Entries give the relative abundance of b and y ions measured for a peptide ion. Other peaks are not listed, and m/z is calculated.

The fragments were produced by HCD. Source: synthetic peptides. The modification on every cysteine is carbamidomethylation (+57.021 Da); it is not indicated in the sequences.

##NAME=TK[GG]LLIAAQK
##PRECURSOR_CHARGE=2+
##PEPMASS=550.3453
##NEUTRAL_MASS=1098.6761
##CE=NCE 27
m/z|relative abundance|Ion
147.113|17|y1+
275.171|7|y2+
344.193|29|b2+
346.208|11|y3+
377.745|2|b6++
417.246|27|y4+
457.277|19|b3+
499.821|14|y8++
530.330|22|y5+
570.361|13|b4+
643.414|43|y6+
683.445|16|b5+
754.482|8|b6+
756.498|100|y7+
825.519|7|b7+
953.578|5|b8+
//

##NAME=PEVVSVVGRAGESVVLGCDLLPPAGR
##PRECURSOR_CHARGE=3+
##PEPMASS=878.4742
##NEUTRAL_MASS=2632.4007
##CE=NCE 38
m/z|relative abundance|Ion
175.119|15|y1+
200.619|1|y4++
227.103|94|b2+
232.140|8|y2+
249.145|3|y5++
303.178|3|y3+
326.171|49|b3+
400.230|16|y4+
425.239|10|b4+
497.283|100|y5+
512.271|4|b5+
590.820|3|b12++
610.367|14|y6+
634.336|7|b13++
710.408|1|b7+
723.451|25|y7+
733.404|2|b15++
838.478|8|y8+
923.531|2|b9+
962.507|3|y19++
998.509|5|y9+
1012.041|5|y20++
1012.528|5|b20++
1055.530|21|y10+
1061.576|2|y21++
1105.092|11|y22++
1154.626|7|y23++
1168.614|12|y11+
1180.632|3|b12+
1204.160|3|y24++
1267.683|9|y12+
1268.681|7|y25++
1366.751|6|y13+
1453.783|2|y14+
1465.801|4|b15+
1578.885|1|b16+
//

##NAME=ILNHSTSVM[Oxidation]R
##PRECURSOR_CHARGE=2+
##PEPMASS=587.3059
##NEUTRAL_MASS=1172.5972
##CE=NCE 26
m/z|relative abundance|Ion
175.119|6|y1+
227.175|14|b2+
341.218|9|b3+
417.200|28|y7++
474.222|100|y8++
478.277|12|b4+
508.255|9|y4+
530.764|49|y9++
565.309|13|b5+
609.302|16|y5+
696.334|44|y6+
833.393|26|y7+
947.436|29|y8+
//

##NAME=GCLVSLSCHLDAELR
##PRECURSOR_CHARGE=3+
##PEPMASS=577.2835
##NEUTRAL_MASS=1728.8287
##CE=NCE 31
m/z|relative abundance|Ion
175.119|5|y1+
218.059|53|b2+
288.203|19|y2+
331.143|26|b3+
417.246|2|y3+
427.230|11|y7++
430.212|2|b4+
488.283|13|y4+
507.245|9|y8++
550.761|30|y9++
603.310|15|y5+
607.303|23|y10++
650.819|100|y11++
700.354|79|y12++
716.394|18|y6+
756.896|50|y13++
853.453|17|y7+
1013.483|11|y8+
1100.515|17|y9+
1213.599|2|y10+
1300.631|5|y11+
//

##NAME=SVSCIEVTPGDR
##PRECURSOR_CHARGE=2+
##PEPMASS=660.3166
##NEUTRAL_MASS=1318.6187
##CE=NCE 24
m/z|relative abundance|Ion
175.119|4|y1+
187.108|19|b2+
274.140|7|b3+
347.167|2|y3+
434.170|12|b4+
443.735|2|y8++
444.220|75|y4+
523.750|13|y9++
545.268|76|y5+
547.254|11|b5+
567.266|39|y10++
644.336|46|y6+
676.297|11|b6+
773.379|100|y7+
775.365|8|b7+
876.413|8|b8+
886.463|43|y8+
1046.494|11|y9+
1133.526|34|y10+
//

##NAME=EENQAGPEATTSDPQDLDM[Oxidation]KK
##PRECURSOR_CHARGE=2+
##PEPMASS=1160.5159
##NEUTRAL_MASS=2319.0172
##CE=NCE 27
m/z|relative abundance|Ion
422.243|19|y3+
501.194|7|b4+
537.270|11|y4+
572.231|22|b5+
629.253|7|b6+
650.354|19|y5+
765.381|7|y6+
846.393|7|y15++
855.348|7|b8+
874.904|15|y16++
910.423|11|y17++
990.492|100|y8+
1027.433|4|b10+
1031.473|15|y19++
1105.519|7|y9+
1192.551|11|y10+
1293.599|11|y11+
1330.539|26|b13+
1394.647|15|y12+
1465.684|7|y13+
1691.779|15|y15+
1748.801|19|y16+
1819.838|7|y17+
//

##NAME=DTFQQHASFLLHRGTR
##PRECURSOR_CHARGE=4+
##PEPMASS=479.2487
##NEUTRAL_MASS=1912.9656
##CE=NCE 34
m/z|relative abundance|Ion
175.119|10|y1+
217.082|20|b2+
313.678|4|y5++
333.188|3|y3+
370.220|7|y6++
426.762|10|y7++
432.242|28|y11+++
474.929|2|y12+++
489.289|1|y4+
500.296|14|y8++
517.615|3|y13+++
543.812|61|y9++
566.638|43|y14+++
579.331|100|y10++
600.320|3|y15+++
626.348|4|y5+
644.820|3|b11++
647.860|87|y11++
711.889|58|y12++
739.432|1|y6+
775.919|7|y13++
//

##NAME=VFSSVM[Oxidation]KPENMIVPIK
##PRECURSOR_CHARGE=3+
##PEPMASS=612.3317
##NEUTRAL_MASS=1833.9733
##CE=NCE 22
m/z|relative abundance|Ion
147.113|1|y1+
247.144|20|b2+
334.176|3|b3+
357.250|4|y3+
520.277|1|b5+
569.402|1|y5+
584.842|1|y10++
658.359|8|y11++
707.893|6|y12++
751.409|13|y13++
794.925|100|y14++
868.460|13|y15++
1040.581|2|y9+
//

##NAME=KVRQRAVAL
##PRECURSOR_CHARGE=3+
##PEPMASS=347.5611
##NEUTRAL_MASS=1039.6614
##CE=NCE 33
m/z|relative abundance|Ion
132.102|100|y1+
203.139|20|y2+
265.176|62|y5++
334.719|40|b5++
370.238|52|b6++
407.256|10|y7++
419.772|73|b7++
455.291|35|b8++
456.791|80|y8++
512.330|10|b4+
529.346|5|y5+
657.404|5|y6+
739.469|2|b6+
838.537|8|b7+
//

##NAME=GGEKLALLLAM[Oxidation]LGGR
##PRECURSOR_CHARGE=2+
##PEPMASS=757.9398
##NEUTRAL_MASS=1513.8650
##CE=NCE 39
m/z|relative abundance|Ion
115.050|6|b2+
175.119|12|y1+
232.140|3|y2+
244.093|9|b3+
289.162|8|y3+
372.188|12|b4+
402.246|10|y4+
485.272|43|b5+
549.281|4|y5+
556.309|43|b6+
557.320|6|b11++
620.318|10|y6+
642.373|2|b13++
669.393|47|b7+
733.403|13|y7+
782.477|59|b8+
846.487|14|y8+
895.561|57|b9+
959.571|12|y9+
966.598|100|b10+
1030.608|18|y10+
1143.692|8|y11+
//

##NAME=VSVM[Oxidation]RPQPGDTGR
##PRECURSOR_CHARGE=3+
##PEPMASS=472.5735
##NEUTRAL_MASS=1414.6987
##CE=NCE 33
m/z|relative abundance|Ion
175.119|7|y1+
187.108|21|b2+
301.648|10|y6++
333.188|54|y3+
414.204|1|y8++
448.215|3|y4+
492.254|10|y9++
505.237|9|y5+
565.772|37|y10++
602.289|30|y6+
615.306|43|y11++
658.822|100|y12++
814.424|3|b7+
827.401|12|y8+
//

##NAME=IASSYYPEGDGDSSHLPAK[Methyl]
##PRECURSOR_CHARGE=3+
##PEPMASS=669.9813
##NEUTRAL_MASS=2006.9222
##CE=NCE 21
m/z|relative abundance|Ion
185.128|31|b2+
272.160|6|b3+
329.218|3|y3+
359.193|1|b4+
463.241|1|y9++
522.256|7|b5+
549.265|4|y11++
613.786|1|y12++
662.312|95|y13++
685.319|8|b6+
743.844|51|y14++
825.376|20|y15++
868.892|20|y16++
912.408|100|y17++
925.474|2|y9+
947.926|20|y18++
1323.618|2|y13+
//

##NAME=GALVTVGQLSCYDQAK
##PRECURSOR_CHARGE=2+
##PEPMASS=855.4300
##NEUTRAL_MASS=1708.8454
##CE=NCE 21
m/z|relative abundance|Ion
147.113|6|y1+
218.150|8|y2+
242.150|32|b3+
341.218|26|b4+
346.208|6|y3+
442.266|25|b5+
461.235|10|y4+
541.334|25|b6+
585.266|2|y10++
598.356|8|b7+
624.299|7|y5+
634.801|2|y11++
685.324|17|y12++
726.414|9|b8+
734.859|17|y13++
784.329|16|y6+
791.401|6|y14++
839.499|19|b9+
871.361|56|y7+
926.531|6|b10+
984.445|26|y8+
1086.561|2|b11+
1112.504|17|y9+
1169.526|100|y10+
1249.625|2|b12+
1268.594|27|y11+
1364.651|3|b13+
1369.642|44|y12+
1468.710|4|y13+
1492.710|3|b14+
1563.747|3|b15+
//

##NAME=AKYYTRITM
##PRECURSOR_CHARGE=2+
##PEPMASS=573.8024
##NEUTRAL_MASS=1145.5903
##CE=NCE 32
m/z|relative abundance|Ion
150.058|2|y1+
200.139|17|b2+
251.106|3|y2+
363.203|8|b3+
499.277|1|b8++
520.291|2|y4+
538.284|8|y8++
621.339|12|y5+
783.415|2|b6+
784.402|39|y6+
947.466|100|y7+
//